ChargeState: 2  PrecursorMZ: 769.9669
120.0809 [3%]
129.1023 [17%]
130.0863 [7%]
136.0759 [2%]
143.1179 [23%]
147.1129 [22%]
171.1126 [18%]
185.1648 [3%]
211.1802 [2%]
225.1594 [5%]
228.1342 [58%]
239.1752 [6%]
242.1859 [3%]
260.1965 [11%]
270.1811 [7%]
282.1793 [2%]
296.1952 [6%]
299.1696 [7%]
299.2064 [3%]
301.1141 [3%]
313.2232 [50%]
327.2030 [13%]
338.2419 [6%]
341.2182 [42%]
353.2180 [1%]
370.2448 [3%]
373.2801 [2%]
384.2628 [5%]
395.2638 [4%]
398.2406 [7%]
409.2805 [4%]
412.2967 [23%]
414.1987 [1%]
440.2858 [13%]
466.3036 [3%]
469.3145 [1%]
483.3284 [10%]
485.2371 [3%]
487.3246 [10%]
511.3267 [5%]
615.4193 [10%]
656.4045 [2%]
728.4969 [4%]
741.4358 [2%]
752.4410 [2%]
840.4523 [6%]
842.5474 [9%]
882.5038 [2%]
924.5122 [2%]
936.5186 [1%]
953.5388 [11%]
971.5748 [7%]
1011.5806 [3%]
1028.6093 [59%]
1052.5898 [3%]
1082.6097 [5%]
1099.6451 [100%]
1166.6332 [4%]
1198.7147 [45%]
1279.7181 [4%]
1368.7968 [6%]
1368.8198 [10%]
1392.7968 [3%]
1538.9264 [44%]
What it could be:
  GLGLVAGENIKNLLK - 99%
Modifications: none
Chemical formula: C69H123N19O20
Mass error: +0.0 ppm
Share of listed intensity explained: 78%
Backbone bonds with an ion: 12 of 14
Protein match: Small ribosomal subunit protein uS5 (rps5p, A0A060HQ02)
Species: Nitrososphaera viennensis
Neutral mass: 1537.919 Da
Order taken from the database: G1-L2, G7-E8
Fragment matches: 147.1129 [y1], 260.1965 [y2], 373.2801 [y3], 487.3246 [y4], 615.4193 [y5], 728.4969 [y6], 842.5474 [y7], 1028.6093 [y9], 1099.6451 [y10], 1198.7147 [y11], 656.4045 [y12++], 1368.8198 [y13], 171.1126 [b2], 228.1342 [b3], 341.2182 [b4], 440.2858 [b5], 511.3267 [b6], 924.5122 [b10], 129.1023 [y1-H2O], 130.0863 [y1-NH3], 242.1859 [y2-H2O], 469.3145 [y4-H2O], 1011.5806 [y9-NH3], 1082.6097 [y10-NH3], 143.1179 [a2], 313.2232 [a4], 483.3284 [a6], 1538.9264 [precursor], 270.1811 [internal GLV], 301.1141 [internal GEN], 414.1987 [internal GENI]

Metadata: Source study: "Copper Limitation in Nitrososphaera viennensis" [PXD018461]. In terms of species, the sample is from Nitrososphaera viennensis EN76. Sample details: strain: EN76; material: cells; treatment: copper limitation (TETA chelator); time: 13 days; extract: TRIzol protein extract. Proteins were digested with trypsin. Measured on Q Exactive Plus. These are deconvoluted peaks, so an ion of higher charge, the precursor included, can appear at its 1+ m/z.